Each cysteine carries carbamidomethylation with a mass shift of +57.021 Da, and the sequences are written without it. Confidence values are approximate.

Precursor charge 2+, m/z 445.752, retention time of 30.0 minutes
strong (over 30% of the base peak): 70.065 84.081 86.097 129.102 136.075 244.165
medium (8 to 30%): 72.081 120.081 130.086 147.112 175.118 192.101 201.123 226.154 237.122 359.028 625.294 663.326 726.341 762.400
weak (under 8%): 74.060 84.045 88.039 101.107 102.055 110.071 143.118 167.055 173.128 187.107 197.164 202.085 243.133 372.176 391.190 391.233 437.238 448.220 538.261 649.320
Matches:
- KLEEFPK - confident, 99%
Chemical formula: C42H67N9O12
Explained intensity: 59%
Cleavages seen: 5 of 6
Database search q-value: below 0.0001
Stretches of unproven order: none
Interpreted peaks: imm. P = 70.065; imm. E-H2O = 84.045; imm. K-NH3 = 84.081; imm. L/I = 86.097; a1 = 101.107; imm. E = 102.055; imm. F = 120.081; y1-H2O = 129.102; y1-NH3 = 130.086; y1 = 147.112; y2-H2O = 226.154; y2 = 244.165; LEE internal = 372.176; y3 = 391.233; prec-NH3(2+) = 437.238; y5 = 649.320; y6 = 762.400

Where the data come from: The origin of the sample is Mytilus edulis. Proteolytic enzyme: trypsin. Which instrument? Q Exactive.